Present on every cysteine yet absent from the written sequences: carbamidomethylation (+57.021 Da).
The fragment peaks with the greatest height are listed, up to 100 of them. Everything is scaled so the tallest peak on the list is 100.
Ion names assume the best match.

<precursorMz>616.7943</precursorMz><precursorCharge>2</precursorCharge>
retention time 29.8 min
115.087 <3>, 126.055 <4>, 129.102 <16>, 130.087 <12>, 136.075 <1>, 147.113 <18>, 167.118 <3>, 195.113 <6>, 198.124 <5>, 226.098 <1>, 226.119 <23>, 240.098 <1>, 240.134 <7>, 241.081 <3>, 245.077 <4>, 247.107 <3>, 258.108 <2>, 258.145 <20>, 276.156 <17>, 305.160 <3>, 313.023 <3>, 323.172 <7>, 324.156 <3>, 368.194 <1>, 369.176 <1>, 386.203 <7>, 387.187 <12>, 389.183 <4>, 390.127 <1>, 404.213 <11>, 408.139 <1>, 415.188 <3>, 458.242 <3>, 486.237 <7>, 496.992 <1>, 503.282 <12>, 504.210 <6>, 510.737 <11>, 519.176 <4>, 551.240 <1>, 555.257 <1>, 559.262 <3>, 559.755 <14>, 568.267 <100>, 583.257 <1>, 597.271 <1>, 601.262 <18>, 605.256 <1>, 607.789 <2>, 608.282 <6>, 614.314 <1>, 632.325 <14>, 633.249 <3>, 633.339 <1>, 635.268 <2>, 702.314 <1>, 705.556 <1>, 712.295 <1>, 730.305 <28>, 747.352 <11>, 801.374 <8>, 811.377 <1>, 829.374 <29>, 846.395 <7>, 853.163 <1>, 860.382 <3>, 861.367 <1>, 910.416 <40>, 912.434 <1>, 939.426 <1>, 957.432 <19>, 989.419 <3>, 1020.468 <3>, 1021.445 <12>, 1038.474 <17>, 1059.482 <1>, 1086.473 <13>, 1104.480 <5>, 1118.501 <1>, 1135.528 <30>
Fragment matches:
y9^2+: 568.267
y7: 910.416
y9: 1135.528
b7: 829.374
b6: 730.305
int. PQ: 226.119
y2-H2O: 258.145
b8: 957.432
b5: 601.262
y1: 147.113
y2: 276.156
y8: 1038.474
y1-H2O: 129.102
y9-NH3^2+: 559.755
y5: 632.325
b9: 1086.473
y4: 503.282
y3-NH3: 387.187
y1-NH3: 130.087
y8-NH3: 1021.445
y3: 404.213
y6: 747.352
y8-H2O^2+: 510.737
a7: 801.374
y3-H2O: 386.203
b4: 486.237
b3: 323.172
b2: 195.113
prec-NH3^2+: 608.282
int. PQYD: 504.210
int. PQ-CO: 198.124
int. DE: 245.077
int. PQY: 389.183
a2: 167.118
b3-H2O: 305.160
int. PQYDE: 633.249
a4: 458.242
y8-H2O: 1020.468
y9-H2O^2+: 559.262
int. QE: 258.108
prec-H2O^2+: 607.789
b6-H2O: 712.295
y5-H2O: 614.314
a6: 702.314
int. YDE-H2O: 390.127
y9-NH3: 1118.501
immonium Y: 136.075
b8-H2O: 939.426
int. YDE: 408.139
b5-H2O: 583.257
int. QE-H2O: 240.098
Leading candidate: PPQYDEVQEK
Confidence in the match: high
PTMs: none
Formula: C54H81N13O20
Calculated monoisotopic mass: 1231.5721 Da
Neutral mass: 1231.574 Da
Stretches of unproven order: none

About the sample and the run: Source organism: Homo sapiens. Note that fragmentation was by HCD.